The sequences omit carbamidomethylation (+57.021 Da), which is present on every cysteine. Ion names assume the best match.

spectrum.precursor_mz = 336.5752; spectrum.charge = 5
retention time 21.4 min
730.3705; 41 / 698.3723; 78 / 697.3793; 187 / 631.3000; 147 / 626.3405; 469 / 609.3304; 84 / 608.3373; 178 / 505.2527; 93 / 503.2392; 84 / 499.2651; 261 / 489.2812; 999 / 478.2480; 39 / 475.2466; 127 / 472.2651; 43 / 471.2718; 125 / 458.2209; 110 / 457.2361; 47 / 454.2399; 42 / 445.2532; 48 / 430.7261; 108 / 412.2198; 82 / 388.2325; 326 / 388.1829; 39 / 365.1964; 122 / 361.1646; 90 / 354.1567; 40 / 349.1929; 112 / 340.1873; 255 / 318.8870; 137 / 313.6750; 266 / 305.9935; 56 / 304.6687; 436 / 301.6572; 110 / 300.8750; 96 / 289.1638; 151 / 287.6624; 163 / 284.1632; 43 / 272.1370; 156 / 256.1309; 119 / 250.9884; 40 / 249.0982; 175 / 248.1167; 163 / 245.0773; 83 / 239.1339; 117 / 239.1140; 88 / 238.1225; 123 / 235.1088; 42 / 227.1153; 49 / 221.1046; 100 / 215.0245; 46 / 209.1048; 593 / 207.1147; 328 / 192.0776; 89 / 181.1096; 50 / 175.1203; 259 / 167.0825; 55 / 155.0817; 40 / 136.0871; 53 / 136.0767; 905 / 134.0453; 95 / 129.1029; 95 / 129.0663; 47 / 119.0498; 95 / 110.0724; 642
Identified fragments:
175.1203  y1 +R
289.1638  y2 +N
388.2325  y3 +V
489.2812  y4 +T
626.3405  y5 +H
313.6750  y5++
697.3793  y6 +A
349.1929  y6++
430.7261  y7++ +Y
365.1964  b3 +VQH
272.1370  y2-NH3
471.2718  y4-H2O
304.6687  y5-H2O++
340.1873  y6-H2O++
457.2361  y8-H2O++
505.2527  b5-H2O
301.6572  b6-H2O++
730.3705  b8-H2O
129.0663  int. AG
181.1096  int. HA-CO
207.1147  int. AY-CO
209.1048  int. HA
221.1046  int. HT-H2O
235.1088  int. AY
238.1225  int. ASP-H2O
239.1140  int. HT
256.1309  int. ASP
110.0724  Imm-H
136.0767  Imm-Y
Possible sequences:
1. VQHASPAGAYAHTVNR, 0.99
Modified residues: none
Protein match: Alkaline phosphatase, germ cell type (ALPG, P10696)
Position in protein: 170-185
Organism: Homo sapiens
Residues the ladder does not order: V1-H3, A4-A9

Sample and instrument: The sample comes from Homo sapiens. Proteolysis: trypsin. Fragmentation | HCD.